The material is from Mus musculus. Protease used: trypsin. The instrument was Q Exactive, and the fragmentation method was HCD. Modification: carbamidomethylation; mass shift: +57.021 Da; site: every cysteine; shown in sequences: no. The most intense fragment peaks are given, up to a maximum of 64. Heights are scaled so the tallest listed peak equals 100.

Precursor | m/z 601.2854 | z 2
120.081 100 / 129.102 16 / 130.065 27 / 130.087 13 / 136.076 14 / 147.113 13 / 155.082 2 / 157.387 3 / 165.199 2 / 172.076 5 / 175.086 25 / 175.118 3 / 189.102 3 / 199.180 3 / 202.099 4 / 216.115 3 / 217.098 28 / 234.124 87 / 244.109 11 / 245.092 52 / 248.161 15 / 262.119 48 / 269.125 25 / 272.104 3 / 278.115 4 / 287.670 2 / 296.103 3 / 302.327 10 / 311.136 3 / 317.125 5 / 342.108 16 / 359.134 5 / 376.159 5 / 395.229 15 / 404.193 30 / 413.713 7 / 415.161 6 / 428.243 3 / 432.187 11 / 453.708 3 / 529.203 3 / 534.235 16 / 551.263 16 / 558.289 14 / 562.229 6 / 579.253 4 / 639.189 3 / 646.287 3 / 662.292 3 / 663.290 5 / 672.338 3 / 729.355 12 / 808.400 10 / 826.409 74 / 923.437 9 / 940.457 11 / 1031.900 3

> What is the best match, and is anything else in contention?
- NFNPGNYFTK, probability 99%

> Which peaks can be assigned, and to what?
y1 (147.113), y2 (248.161), y3 (395.229), y4 (558.289), y5 (672.338), y6 (729.355), y7 (826.409), y7^2 (413.713), y8 (940.457), b2 (262.119), b3 (376.159), y1-H2O (129.102), y1-NH3 (130.087), y7-H2O (808.400), y8-NH3 (923.437), b2-H2O (244.109), b2-NH3 (245.092), b3-NH3 (359.134), a2 (234.124), int. PG (155.082), int. NPG (269.125), int. NY (278.115), int. PGNY (432.187), int. PGNYF (579.253), F immonium (120.081), Y immonium (136.076)

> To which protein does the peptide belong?
Semenoclotin (Q62216), residues 354 to 363; it is shared, with other genes numbering 1.